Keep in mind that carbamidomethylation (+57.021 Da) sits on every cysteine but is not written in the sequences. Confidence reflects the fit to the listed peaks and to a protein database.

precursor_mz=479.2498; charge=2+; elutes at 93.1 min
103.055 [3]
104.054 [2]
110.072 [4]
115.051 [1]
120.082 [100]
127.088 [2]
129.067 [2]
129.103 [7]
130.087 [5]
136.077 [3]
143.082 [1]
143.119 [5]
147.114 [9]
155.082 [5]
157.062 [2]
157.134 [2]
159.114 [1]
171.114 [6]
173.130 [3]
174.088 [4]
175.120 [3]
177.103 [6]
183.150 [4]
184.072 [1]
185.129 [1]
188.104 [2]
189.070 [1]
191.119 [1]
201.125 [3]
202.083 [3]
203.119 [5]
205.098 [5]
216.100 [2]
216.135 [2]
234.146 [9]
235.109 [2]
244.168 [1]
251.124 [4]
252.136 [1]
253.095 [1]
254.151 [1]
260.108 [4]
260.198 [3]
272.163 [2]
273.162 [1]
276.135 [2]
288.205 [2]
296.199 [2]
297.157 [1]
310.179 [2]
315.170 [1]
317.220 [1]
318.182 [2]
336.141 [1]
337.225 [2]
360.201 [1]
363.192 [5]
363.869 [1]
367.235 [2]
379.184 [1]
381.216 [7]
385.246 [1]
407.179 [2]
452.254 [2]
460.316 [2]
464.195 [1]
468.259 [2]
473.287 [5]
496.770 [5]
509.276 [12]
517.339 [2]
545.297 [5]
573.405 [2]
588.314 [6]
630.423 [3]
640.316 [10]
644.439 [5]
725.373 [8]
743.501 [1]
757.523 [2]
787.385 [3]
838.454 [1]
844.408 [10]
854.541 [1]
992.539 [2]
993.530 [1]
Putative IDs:
* LGFMGAFSK: 99%
Mods: none
Chemical formula: C45H68N10O11S
Monoisotopic mass: 956.4790 Da
Precursor mass error: +6.3 ppm
Intensity explained: 59%
Backbone bonds with an ion: 8 of 8
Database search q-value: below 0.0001
Observed mass: 956.485 Da
Stretches of unproven order: none
Fragment matches: 120.082: imm F, 509.276: y5+, 844.408: y8+, 640.316: y6+, 234.146: y2+, 147.114: y1+, 129.103: y1-H2O+, 381.216: y3+, 171.114: b2+, 177.103: internal-GF-CO, 205.098: internal-GF, 143.119: a2+, 130.087: y1-NH3+, 260.108: internal-MGA, 787.385: y7+, 104.054: imm M, 216.135: y2-H2O+, 318.182: b3+, 235.109: internal-FS, 452.254: y4+, 129.067: internal-GA, 276.135: internal-GAF, 407.179: internal-FMGA, 189.070: internal-MG, 336.141: internal-GFM

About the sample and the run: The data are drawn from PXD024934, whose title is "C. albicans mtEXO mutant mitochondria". Sample organism: Candida albicans. Proteins were digested with trypsin. Instrument: LTQ Orbitrap Elite (fragmentation by HCD).